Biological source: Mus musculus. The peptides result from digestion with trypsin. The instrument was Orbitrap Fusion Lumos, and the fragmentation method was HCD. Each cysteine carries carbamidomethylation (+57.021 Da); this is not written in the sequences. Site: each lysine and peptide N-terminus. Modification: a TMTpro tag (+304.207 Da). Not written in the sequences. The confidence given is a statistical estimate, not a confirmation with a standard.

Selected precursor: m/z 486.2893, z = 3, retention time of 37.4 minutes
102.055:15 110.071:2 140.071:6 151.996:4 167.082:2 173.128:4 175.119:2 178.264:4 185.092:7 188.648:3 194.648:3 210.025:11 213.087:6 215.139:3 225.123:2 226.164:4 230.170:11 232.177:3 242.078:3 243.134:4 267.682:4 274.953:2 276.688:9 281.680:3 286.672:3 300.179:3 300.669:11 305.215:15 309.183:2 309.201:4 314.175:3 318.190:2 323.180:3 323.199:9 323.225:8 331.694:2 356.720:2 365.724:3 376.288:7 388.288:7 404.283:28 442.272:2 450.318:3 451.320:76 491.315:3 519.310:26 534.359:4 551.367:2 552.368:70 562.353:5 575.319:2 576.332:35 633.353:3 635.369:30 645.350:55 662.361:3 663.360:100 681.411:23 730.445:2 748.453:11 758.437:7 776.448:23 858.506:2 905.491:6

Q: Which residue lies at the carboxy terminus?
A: That is lysine (K).

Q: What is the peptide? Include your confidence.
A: VN(deam)GSLETK - 99%

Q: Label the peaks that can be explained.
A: 663.360 b4, 451.320 y1, 552.368 y2, 645.350 b4-H2O, 576.332 b3, 635.369 a4, 404.283 b1, 519.310 b2, 776.448 b5, 681.411 y3, 102.055 E immonium, 305.215 cleaved tag, 748.453 a5, 276.688 y2 2+, 376.288 a1, 758.437 b5-H2O, 905.491 b6, 243.134 int LE, 267.682 y2-H2O 2+, 226.164 y1 2+, 534.359 y2-H2O, 215.139 int LE-CO, 491.315 a2, 225.123 int LE-H2O

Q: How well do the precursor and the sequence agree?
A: The deviation from the calculated m/z of 486.2883 is +2.1 ppm.

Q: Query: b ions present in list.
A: b1, b2, b3, b4, b5 and b6.